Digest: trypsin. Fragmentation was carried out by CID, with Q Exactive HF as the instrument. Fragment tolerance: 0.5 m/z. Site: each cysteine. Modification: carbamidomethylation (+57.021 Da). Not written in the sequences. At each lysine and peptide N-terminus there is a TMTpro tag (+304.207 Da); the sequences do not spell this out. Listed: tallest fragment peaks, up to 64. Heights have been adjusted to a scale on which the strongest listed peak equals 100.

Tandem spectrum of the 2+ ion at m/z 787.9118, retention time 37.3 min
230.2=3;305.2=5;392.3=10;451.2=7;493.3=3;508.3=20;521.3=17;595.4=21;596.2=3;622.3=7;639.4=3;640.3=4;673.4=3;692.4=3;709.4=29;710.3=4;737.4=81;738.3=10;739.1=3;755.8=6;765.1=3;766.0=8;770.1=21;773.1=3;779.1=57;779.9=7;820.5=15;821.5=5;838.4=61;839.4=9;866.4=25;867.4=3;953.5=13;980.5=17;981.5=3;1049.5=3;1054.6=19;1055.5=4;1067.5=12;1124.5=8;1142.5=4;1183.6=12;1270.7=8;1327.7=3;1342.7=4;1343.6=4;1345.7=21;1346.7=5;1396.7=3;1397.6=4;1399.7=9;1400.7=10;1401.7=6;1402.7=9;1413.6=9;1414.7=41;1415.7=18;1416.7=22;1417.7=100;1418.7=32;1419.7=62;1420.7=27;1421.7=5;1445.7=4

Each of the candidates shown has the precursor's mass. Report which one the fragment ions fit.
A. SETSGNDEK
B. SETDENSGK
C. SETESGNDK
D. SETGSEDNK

SETDENSGK, candidate B.

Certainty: 0.99
Peak labels: 392.3 -> b1, 451.2 -> y1, 493.3 -> a2, 508.3 -> y2, 521.3 -> b2, 595.4 -> y3, 622.3 -> b3, 692.4 -> y4-NH3, 709.4 -> y4, 710.3 -> y4 13C, 737.4 -> b4, 738.3 -> b4 13C, 779.1 -> precursor-H2O++, 820.5 -> y5-H2O, 838.4 -> y5, 839.4 -> y5 13C, 866.4 -> b5, 867.4 -> b5 13C, 953.5 -> y6, 980.5 -> b6, 981.5 -> b6 13C, 1049.5 -> b7-H2O, 1054.6 -> y7, 1055.5 -> y7 13C, 1067.5 -> b7, 1124.5 -> b8, 1183.6 -> y8